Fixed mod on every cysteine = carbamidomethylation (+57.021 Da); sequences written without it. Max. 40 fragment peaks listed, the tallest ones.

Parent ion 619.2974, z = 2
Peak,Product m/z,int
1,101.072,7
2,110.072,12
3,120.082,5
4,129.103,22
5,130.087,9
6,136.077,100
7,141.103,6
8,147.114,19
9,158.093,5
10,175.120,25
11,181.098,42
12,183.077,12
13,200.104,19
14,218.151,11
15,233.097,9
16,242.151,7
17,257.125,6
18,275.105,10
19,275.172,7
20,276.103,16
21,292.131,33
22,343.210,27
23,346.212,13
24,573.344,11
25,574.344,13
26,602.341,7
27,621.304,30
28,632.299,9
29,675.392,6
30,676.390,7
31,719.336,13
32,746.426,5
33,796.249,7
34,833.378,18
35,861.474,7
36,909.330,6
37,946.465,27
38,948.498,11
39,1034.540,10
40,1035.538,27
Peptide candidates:
  YQLNSGNDAGAK (confidence 99%)
Theoretical neutral mass: 1236.5735 Da; Precursor mass error: +5.5 ppm; Share of listed intensity explained: 51%; Bond coverage: 8 of 11; Species: Candida albicans; Neutral mass: 1236.580 Da; Stretches of unproven order: Y1-Q2, G6-D8
Peak labels: 136.077 (imm(Y)) | 292.131 (b2) | 946.465 (y10) | 129.103 (y1-H2O) | 200.104 (internal AGA) | 147.114 (y1) | 833.378 (y9) | 346.212 (y4) | 719.336 (y8) | 218.151 (y2) | 275.105 (b2-NH3) | 130.087 (y1-NH3) | 632.299 (y7) | 242.151 (internal QL) | 101.072 (imm(Q)) | 275.172 (y3)

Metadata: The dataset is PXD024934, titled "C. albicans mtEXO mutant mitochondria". Organism of origin: Candida albicans. Recorded for this sample: material: isolated mitochondria; extract: FASP trypsin digest. The peptides come from proteins digested with trypsin. Run on LTQ Orbitrap Elite, fragmented with HCD.